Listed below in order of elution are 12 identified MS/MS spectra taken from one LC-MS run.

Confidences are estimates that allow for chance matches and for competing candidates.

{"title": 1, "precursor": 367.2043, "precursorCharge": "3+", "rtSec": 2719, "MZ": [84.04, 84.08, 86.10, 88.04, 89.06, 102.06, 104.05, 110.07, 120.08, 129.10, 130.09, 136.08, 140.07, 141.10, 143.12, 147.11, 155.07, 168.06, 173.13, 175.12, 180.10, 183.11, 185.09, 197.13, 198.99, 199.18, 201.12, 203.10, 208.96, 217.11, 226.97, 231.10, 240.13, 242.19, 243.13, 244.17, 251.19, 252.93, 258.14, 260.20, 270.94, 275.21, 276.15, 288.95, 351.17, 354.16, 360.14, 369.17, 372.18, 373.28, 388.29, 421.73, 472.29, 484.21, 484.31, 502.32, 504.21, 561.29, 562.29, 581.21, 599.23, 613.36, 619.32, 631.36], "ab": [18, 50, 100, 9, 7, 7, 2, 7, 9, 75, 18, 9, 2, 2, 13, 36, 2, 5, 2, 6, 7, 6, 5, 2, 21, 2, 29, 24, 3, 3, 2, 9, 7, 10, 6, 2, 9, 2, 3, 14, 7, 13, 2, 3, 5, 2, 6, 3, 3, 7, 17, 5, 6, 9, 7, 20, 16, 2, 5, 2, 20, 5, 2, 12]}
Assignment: [Gln->pyro-Glu]-QKEDDLLKK (0.99)
Labelled peaks:
ion	m/z
imm. L/I	86.10
y1-H2O	129.10
imm. K-NH3	84.08
y1	147.11
b5	599.23
y1-NH3	130.09
a1	84.04
y3	388.29
y2	275.21
b4	484.21
y4++	251.19
imm. D	88.04
b2	240.13
imm. E	102.06
y7-H2O++	421.73
b3++	185.09
b3-H2O	351.17
b3	369.17
b5-H2O	581.21

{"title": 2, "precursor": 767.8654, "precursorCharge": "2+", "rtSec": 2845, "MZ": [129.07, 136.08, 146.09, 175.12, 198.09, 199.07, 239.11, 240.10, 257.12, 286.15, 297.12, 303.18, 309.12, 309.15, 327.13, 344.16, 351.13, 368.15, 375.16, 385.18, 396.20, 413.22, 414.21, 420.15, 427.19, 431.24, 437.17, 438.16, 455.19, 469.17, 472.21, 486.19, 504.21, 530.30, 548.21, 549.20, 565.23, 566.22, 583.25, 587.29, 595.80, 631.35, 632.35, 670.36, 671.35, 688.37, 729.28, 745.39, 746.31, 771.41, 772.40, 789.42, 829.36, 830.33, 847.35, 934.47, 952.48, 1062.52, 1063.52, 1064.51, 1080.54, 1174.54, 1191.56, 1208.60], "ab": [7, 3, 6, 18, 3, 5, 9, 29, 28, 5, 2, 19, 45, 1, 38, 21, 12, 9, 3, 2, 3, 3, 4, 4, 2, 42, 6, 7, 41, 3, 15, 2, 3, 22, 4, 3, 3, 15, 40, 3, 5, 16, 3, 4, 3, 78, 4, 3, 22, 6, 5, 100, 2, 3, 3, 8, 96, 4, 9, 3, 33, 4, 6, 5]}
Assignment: [Gln->pyro-Glu]-QSQQQYTGTVQQR (0.99)
Labelled peaks:
ion	m/z
y7	789.42
y8	952.48
y6	688.37
b3-H2O	309.12
y3	431.24
b4	455.19
b5	583.25
b3	327.13
y9	1080.54
QQ internal	257.12
b6	746.31
y4	530.30
SQQ internal	344.16
y2	303.18
y1	175.12
y5	631.35
SQQQ internal	472.21
b5-NH3	566.22
y9-NH3	1063.52
y8-H2O	934.47
b4-NH3	438.16
b4-H2O	437.17
y7-H2O	771.41
y2-NH3	286.15
y7-NH3	772.40
b2	199.07
y10-H2O++	595.80
y10	1208.60
y3-NH3	414.21
b6-NH3	729.28
y6-H2O	670.36
b5-H2O	565.23
y6-NH3	671.35
y3-H2O	413.22
imm. Y	136.08
b7-NH3	830.33
a4	427.19
QQQ internal	385.18

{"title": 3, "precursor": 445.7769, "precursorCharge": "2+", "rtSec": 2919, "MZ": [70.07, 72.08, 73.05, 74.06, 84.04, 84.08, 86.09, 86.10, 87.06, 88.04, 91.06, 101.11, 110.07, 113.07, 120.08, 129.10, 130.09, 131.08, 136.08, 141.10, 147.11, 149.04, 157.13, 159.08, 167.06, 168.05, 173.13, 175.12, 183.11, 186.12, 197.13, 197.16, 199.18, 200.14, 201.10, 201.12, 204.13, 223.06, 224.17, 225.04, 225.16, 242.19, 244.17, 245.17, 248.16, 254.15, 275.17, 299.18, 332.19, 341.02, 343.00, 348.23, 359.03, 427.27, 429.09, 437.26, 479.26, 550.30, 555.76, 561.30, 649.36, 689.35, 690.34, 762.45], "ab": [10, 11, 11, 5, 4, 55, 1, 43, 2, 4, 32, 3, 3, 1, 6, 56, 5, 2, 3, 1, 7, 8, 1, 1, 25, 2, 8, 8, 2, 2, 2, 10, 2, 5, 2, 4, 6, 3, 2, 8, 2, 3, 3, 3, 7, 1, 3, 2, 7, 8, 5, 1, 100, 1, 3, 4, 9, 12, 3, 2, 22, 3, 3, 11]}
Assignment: KIVAFGAGK (0.99)
Labelled peaks:
ion	m/z
y1-H2O	129.10
imm. K-NH3	84.08
imm. L/I	86.10
y7	649.36
y6	550.30
y8	762.45
imm. V	72.08
y5	479.26
y4	332.19
y1	147.11
imm. F	120.08
y2	204.13
y1-NH3	130.09
p-NH3++	437.26
b2	242.19
y3	275.17
a1	101.11
b2-NH3	225.16
y2-H2O	186.12
b2-H2O	224.17

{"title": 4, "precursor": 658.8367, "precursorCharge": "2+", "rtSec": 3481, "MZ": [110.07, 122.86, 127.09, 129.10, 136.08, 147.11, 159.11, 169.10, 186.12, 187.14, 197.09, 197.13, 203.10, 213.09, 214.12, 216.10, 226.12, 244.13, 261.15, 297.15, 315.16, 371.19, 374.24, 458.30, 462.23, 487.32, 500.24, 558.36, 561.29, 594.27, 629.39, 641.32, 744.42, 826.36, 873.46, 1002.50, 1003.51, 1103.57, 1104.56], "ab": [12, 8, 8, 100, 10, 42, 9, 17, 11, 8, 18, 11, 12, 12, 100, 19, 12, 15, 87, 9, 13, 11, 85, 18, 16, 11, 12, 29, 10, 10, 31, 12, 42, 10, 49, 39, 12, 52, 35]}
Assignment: VNTEEDAAIINK (0.99)
Labelled peaks:
ion	m/z
y1-H2O	129.10
b2	214.12
y2	261.15
y3	374.24
y8	873.46
y1	147.11
y7	744.42
y9	1002.50
y6	629.39
y5	558.36
NT internal	216.10
b2-NH3	197.09
y2-NH3	244.13
b3	315.16
DAAI internal	371.19
y4	487.32
a2	186.12
b3-H2O	297.15

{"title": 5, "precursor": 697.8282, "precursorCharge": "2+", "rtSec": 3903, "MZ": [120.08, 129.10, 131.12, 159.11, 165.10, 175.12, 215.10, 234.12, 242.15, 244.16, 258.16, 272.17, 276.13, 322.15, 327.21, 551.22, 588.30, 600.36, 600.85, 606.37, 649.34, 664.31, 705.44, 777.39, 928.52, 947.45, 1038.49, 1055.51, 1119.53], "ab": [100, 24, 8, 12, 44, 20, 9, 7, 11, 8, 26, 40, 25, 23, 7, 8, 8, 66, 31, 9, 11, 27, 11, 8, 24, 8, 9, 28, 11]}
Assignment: FQNNNILNDM[Oxidation]R (0.99)
Labelled peaks:
ion	m/z
imm. F	120.08
y5	664.31
y2-CH4SO	258.16
b2	276.13
y2	322.15
y1	175.12
y9	1119.53
y4	551.22
y6	777.39

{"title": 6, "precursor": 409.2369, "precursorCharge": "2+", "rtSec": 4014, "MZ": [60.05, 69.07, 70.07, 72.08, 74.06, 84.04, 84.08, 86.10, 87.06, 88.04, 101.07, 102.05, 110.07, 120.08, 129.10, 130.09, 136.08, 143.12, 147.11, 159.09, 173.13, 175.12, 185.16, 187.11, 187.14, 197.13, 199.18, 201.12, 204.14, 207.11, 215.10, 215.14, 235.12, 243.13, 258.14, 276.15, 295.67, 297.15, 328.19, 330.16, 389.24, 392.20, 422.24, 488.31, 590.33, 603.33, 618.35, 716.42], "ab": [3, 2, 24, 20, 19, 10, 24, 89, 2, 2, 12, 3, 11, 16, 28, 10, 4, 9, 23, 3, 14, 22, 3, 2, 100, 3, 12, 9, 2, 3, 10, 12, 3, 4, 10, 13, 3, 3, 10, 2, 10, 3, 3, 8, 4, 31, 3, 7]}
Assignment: TLDVLEK (0.99)
Labelled peaks:
ion	m/z
a2	187.14
imm. L/I	86.10
y5	603.33
y1-H2O	129.10
imm. K-NH3	84.08
y1	147.11
imm. V	72.08
a1	74.06
y2	276.15
b2	215.14
LDV internal	328.19
y3	389.24
y2-H2O	258.14
DV internal	215.10
y1-NH3	130.09
imm. E-H2O	84.04
y4	488.31
y6	716.42
LE internal	243.13
imm. E	102.05
b2-H2O	197.13
DV-CO internal	187.11
b3	330.16
imm. D	88.04

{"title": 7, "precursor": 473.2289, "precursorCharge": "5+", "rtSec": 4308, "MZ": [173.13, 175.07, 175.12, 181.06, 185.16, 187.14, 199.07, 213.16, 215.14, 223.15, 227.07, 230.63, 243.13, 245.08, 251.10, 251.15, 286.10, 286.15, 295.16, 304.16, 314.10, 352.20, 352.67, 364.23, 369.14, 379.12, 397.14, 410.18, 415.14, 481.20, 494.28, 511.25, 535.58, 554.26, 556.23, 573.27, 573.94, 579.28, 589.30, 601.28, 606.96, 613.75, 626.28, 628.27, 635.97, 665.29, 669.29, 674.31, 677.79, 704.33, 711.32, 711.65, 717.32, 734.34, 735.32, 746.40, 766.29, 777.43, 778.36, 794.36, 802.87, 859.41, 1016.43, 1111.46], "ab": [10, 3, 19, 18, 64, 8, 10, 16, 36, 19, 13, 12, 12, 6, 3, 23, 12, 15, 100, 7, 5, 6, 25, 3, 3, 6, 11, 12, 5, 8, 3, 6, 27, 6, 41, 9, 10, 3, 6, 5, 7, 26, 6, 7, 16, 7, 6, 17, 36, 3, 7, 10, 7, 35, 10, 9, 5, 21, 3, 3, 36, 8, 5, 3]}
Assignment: VLEDSTIHIKDYEDDERER (0.99)
Labelled peaks:
ion	m/z
y4++	295.16
a2	185.16
y8++	556.23
TI internal	215.14
y10++	677.79
y12++	802.87
y11++	734.34
y12+++	535.58
y9++	613.75
y5++	352.67
IH internal	251.15
IH-CO internal	223.15
y1	175.12
y16+++	674.31
y15+++	635.97
b2	213.16
y2-H2O	286.15
ED-H2O internal	227.07
y3++	230.63
y6++	410.18
LE internal	243.13
y13+++	573.27
TI-CO internal	187.14
y13++	859.41
y17+++	717.32
y2	304.16
y14+++	606.96
ED internal	245.08
y10-NH3++	669.29
y4	589.30
TIH internal	352.20
IHI internal	364.23
y5	704.33
y12-NH3++	794.36
y8	1111.46

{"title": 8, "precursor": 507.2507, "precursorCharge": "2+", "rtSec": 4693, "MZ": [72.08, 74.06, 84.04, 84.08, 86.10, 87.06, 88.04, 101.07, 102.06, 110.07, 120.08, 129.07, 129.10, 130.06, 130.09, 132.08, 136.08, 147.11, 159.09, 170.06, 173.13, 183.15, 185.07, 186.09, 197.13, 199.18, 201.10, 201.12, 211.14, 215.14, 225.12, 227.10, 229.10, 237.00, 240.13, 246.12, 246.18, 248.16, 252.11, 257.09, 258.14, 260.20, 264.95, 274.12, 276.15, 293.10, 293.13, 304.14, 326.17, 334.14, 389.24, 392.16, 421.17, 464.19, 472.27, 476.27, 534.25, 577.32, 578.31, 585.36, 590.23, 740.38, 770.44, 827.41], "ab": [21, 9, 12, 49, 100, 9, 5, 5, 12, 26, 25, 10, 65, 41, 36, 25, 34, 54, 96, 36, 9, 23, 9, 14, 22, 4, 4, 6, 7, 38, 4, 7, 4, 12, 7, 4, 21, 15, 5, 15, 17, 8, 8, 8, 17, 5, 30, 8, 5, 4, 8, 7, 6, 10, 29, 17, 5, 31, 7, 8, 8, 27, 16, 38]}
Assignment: WSYTSIEK (0.99)
Labelled peaks:
ion	m/z
imm. L/I	86.10
imm. W	159.09
y1-H2O	129.10
y1	147.11
imm. K-NH3	84.08
y7	827.41
y1-NH3	130.09
imm. Y	136.08
y5	577.32
y6	740.38
y4	476.27
y2-H2O	258.14
y2	276.15
imm. E	102.06
imm. E-H2O	84.04
imm. T	74.06
b2	274.12
y3	389.24
a2	246.12

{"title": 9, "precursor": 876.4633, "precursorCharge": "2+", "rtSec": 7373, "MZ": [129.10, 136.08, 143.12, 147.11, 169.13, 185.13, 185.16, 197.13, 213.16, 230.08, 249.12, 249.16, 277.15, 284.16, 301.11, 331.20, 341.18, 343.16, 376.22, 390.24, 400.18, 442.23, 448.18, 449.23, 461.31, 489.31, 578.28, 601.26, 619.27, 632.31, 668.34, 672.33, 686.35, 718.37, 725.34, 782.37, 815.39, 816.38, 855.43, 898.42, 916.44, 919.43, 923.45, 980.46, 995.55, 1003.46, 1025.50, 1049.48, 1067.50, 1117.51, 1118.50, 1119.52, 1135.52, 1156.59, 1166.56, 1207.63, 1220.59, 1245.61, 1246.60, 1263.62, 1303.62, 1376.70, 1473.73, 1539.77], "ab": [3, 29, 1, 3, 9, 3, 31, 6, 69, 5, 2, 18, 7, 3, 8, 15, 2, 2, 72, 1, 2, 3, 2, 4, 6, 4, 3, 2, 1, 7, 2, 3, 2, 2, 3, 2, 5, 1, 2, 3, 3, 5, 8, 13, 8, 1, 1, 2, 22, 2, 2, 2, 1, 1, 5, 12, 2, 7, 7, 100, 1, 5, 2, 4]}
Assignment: VIYIPVSGPTFETSNK (0.99)
Labelled peaks:
ion	m/z
y12	1263.62
b3	376.22
b2	213.16
a2	185.16
imm. Y	136.08
y10	1067.50
IY-CO internal	249.16
y9	980.46
PV-CO internal	169.13
y8	923.45
IY internal	277.15
y12-H2O	1245.61
y12++	632.31
y12-NH3	1246.60
PV internal	197.13
a4	461.31
y11	1166.56
y13	1376.70
y14	1539.77
y4	449.23
b4	489.31
y5	578.28
y1	147.11
y6	725.34
y1-H2O	129.10
PVS internal	284.16
PVSG internal	341.18
SGPT internal	343.16
y10-H2O	1049.48
IYI internal	390.24

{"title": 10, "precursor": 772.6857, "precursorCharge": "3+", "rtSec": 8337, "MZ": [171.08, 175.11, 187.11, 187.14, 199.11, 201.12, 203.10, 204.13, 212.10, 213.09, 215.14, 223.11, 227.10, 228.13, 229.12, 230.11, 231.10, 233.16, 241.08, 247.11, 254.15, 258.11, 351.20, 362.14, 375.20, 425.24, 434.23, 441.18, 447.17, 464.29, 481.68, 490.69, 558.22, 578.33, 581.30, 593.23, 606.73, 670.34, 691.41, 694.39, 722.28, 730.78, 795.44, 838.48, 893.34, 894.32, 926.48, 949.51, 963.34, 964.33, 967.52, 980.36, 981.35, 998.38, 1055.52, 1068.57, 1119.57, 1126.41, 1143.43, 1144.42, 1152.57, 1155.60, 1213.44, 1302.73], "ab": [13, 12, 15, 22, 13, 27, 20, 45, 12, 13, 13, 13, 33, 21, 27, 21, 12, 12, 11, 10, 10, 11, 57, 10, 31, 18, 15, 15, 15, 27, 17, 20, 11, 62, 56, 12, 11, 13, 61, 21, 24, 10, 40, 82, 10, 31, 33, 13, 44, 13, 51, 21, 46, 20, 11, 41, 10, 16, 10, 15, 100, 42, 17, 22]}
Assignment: QEQSHEGDSYSTEFINLFGK (0.99)
Labelled peaks:
ion	m/z
y7	838.48
y5	578.33
y6	691.41
y3	351.20
y8	967.52
b9-NH3	981.35
y2	204.13
y10	1155.60
y9	1068.57
FIN internal	375.20
b8-NH3	894.32
y4	464.29
b6-NH3	722.28
IN internal	228.13
b9-H2O	980.36
a2	230.11
TE-CO internal	203.10
b9	998.38
b9-H2O++	490.69
b8-H2O++	447.17
y2-NH3	187.11
b10-NH3	1144.42
TE-H2O internal	213.09
y8-H2O	949.51
b5-NH3	593.23
TE internal	231.10
b2-NH3	241.08
b2	258.11
b13-H2O++	730.78
b10-H2O	1143.43
b8-H2O	893.34

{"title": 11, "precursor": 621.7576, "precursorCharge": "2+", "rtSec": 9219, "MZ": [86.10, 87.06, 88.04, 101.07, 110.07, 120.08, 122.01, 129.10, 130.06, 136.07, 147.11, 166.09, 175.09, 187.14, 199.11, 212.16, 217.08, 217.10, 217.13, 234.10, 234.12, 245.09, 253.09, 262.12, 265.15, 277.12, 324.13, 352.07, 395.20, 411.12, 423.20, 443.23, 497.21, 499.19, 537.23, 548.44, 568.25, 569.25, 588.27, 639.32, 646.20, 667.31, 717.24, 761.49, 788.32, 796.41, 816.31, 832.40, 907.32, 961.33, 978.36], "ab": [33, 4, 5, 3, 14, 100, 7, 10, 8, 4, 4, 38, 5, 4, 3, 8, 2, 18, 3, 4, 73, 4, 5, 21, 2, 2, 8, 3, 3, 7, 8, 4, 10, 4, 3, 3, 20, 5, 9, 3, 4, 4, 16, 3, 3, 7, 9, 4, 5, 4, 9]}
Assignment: NFC[Methylthio]PFHDAVF (0.99)
Labelled peaks:
ion	m/z
imm. F	120.08
a2	234.12
y1	166.09
b2	262.12
PFHDA internal	568.25
imm. H	110.07
PFHD internal	497.21
b8	978.36
HDAV internal	423.20
HDA internal	324.13
b3	411.12
b7	907.32
imm. D	88.04
HD internal	253.09
b8-NH3	961.33
a1	87.06
PFHDAV internal	667.31
b2-NH3	245.09
y7	832.40
y2	265.15

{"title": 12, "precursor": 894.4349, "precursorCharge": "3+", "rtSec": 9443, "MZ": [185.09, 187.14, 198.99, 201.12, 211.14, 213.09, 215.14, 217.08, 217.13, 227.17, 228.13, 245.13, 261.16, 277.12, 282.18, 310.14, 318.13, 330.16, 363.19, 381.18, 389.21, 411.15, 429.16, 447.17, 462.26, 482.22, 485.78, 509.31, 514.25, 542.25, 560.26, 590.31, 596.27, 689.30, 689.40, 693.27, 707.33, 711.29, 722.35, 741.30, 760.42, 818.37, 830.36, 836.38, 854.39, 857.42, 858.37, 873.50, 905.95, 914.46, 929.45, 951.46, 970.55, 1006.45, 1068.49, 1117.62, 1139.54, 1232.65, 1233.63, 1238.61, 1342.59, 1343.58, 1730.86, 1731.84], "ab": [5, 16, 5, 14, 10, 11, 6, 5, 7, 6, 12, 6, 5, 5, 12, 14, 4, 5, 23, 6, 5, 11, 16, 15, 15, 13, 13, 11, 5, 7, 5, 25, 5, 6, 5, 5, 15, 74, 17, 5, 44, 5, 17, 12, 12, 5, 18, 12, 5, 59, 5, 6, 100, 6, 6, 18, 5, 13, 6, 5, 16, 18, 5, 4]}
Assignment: ETTDIFFPPDATNDFPIAVQVSEK (0.99)
Labelled peaks:
ion	m/z
y9	970.55
y17++	914.46
y7	760.42
y5	590.31
y3	363.19
y10	1117.62
b4-H2O	429.16
b6	707.33
y4	462.26
b4	447.17
PPD internal	310.14
y9++	485.78
PPDAT internal	482.22
y11	1232.65
PIA internal	282.18
VQ internal	228.13
y8	873.50
b7	854.39
b7-H2O	836.38
b2-H2O	213.09
PIAVQ internal	509.31
PI internal	211.14
b5-H2O	542.25
FP-CO internal	217.13
PPDA internal	381.18
FP internal	245.13
b5	560.26
TDI internal	330.16
y17-NH3++	905.95
PPDATN internal	596.27
y16-NH3++	857.42
TD internal	217.08
y16	1730.86
IF internal	261.16
TTD internal	318.13

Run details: Sampled organism(s): Saccharomyces cerevisiae. Sample details: material: whole cell lysate, affinity pulldown eluate; medium: YPD; time: mid-exponential phase. Digestion protease: trypsin. Mass spectrometer used: Q Exactive.